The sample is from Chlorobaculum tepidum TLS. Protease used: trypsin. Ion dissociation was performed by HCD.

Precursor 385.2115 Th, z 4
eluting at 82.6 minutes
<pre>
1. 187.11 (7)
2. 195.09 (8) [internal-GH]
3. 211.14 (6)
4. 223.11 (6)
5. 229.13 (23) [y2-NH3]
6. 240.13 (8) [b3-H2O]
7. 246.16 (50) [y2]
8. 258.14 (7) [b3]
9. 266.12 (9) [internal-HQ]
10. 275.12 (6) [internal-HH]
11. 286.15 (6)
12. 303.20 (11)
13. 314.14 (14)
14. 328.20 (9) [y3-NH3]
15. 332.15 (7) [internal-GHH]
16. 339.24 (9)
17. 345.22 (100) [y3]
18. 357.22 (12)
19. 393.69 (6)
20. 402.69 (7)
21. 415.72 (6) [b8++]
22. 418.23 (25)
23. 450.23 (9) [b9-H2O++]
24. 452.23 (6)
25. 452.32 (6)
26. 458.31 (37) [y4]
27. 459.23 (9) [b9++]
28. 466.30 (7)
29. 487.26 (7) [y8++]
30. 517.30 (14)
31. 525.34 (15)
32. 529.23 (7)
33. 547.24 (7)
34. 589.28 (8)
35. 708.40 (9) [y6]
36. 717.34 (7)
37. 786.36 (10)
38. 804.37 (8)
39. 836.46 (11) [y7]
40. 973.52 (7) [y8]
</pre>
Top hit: LGSIGHHQSYIVAR, very high
Modifications: none; Molecular formula: C68H108N22O19; Precursor mass error: +0.5 ppm; Share of listed intensity explained: 61%; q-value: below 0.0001; Organism: Chlorobaculum tepidum; Precursor neutral mass: 1536.817 Da; Order not shown by the fragments: L1-S3, I4-H6, A13-R14